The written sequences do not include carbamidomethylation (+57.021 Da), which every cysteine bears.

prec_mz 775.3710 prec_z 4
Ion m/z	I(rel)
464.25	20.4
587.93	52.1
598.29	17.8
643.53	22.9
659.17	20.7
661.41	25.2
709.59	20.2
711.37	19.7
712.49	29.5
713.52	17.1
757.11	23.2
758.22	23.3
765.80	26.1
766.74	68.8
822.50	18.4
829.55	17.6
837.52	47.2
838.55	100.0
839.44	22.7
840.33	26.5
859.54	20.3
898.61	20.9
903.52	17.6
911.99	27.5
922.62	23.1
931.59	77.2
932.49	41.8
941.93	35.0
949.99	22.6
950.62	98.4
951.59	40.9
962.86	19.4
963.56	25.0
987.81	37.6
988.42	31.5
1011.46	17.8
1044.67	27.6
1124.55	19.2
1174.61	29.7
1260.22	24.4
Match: HLDTLGDSTALIWEKDEPGTEEHVSYR (prob. 99%)
PTMs: none | Elemental formula: C135H204N36O48 | Precursor error: -2.6 ppm | Bond coverage: 9 of 26 | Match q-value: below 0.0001
Explained peaks:
  661.41 y5
  1174.61 y10
  587.93 y10++
  838.55 y14++
  931.59 y15++
  988.42 y16++
  659.17 y16+++
  1044.67 y17++
  1260.22 y22++
  911.99 y24+++
  1124.55 b11
  712.49 b13++
  898.61 b16++
  962.86 b17++
  829.55 y14-H2O++
  922.62 y15-H2O++ or b9-H2O
  1011.46 b10 or b18++

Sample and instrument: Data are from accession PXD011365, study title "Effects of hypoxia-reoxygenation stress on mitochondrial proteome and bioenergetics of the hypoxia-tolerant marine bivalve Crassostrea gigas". The sample comes from Magallana gigas. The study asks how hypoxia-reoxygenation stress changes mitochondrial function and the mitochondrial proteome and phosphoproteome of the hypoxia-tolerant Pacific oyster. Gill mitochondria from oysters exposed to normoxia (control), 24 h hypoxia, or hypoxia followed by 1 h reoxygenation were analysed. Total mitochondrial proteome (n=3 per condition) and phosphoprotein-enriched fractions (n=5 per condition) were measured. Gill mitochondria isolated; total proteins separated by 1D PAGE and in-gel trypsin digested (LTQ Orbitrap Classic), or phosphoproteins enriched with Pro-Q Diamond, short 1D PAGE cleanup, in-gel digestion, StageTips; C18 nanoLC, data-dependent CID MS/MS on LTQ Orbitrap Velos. The enzyme used for digestion was trypsin. Fragment m/z values are accurate only to about 0.5.